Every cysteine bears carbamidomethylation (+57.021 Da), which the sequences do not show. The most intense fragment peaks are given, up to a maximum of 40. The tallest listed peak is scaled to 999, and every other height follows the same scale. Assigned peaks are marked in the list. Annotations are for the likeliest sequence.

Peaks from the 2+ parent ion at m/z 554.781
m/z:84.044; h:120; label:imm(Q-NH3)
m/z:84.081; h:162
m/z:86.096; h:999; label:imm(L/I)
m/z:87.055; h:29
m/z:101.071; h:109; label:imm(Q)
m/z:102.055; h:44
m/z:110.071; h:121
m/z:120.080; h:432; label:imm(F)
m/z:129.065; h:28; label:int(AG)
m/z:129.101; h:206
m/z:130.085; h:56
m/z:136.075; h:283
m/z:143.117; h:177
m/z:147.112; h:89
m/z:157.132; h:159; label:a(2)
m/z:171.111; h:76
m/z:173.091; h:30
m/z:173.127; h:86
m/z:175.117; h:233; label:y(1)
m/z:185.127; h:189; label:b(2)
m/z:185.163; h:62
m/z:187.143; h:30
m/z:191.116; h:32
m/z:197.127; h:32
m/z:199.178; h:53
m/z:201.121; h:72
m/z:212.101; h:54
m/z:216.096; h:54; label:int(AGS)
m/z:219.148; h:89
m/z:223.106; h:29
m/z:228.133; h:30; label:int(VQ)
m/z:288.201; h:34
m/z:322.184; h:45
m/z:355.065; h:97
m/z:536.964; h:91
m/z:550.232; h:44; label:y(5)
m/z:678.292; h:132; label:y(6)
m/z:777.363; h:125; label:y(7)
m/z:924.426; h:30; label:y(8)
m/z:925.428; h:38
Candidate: IAFVQCAGSR (near certain, 99%)
Modified residues: only the fixed ones; Monoisotopic mass: 1107.5495 Da; Explained intensity: 56%; Backbone bonds with an ion: 5 of 9; Specificity: one end was not made by the enzyme

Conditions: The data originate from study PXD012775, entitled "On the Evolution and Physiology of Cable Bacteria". Sample source (organism): Candidatus Electronema. Sample details: material: freshwater sediment enrichment lysate. The protein sample was treated with trypsin for digestion. The mass spectrometer was Q Exactive. Processing: isotope clusters collapsed and converted to charge 1; other peaks left as measured.